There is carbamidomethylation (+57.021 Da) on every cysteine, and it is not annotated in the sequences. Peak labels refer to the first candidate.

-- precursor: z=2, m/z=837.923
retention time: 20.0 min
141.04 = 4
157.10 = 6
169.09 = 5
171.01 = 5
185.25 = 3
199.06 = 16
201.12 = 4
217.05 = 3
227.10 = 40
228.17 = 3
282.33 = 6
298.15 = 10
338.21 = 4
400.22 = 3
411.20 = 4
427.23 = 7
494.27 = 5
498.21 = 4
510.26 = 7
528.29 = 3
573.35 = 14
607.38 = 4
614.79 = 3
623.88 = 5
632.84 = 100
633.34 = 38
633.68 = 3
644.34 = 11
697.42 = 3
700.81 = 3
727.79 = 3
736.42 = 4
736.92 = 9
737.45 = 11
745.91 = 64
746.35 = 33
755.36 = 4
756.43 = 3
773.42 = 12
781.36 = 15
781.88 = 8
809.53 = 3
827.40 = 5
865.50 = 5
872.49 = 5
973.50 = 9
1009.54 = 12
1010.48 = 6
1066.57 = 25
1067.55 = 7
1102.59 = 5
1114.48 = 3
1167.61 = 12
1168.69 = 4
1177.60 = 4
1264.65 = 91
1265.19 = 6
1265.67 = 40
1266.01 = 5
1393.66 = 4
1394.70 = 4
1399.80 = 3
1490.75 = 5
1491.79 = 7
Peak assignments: 185.25 (b2); 282.33 (b3); 338.21 (y2); 411.20 (b4); 494.27 (y4); 607.38 (y5); 632.84 (y12^2); 697.42 (y13^2); 736.42 (y6); 736.92 (y14-18^2); 745.91 (y14^2); 781.36 (y15^2); 865.50 (y7); 1009.54 (y9); 1010.48 (y9 iso1); 1066.57 (y10); 1067.55 (y10 iso1); 1167.61 (y11); 1168.69 (y11 iso1); 1264.65 (y12); 1393.66 (y13); 1394.70 (y13 iso1); 1490.75 (y14)
Putative IDs:
* IAPEPTGGSEELGVYR (prob. 99%)
Monoisotopic mass: 1673.8261 Da | Explained intensity: 52% | Bonds covered: 12 of 15 | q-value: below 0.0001 | Protein match: Peptidase (Nmar_0467, A9A177) | Protein positions: 87-102 | Species: Nitrosopumilus maritimus

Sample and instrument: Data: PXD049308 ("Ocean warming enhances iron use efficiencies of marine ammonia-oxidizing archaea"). Sampled organism(s): Nitrosopumilus maritimus SCM1. Experimental condition: strain: SCM1; material: whole cells; medium: trace metal clean medium with 1 mM ammonia. Proteins were cut into peptides with trypsin. MS instrument: Orbitrap Fusion. Fragment m/z values are accurate only to about 0.5.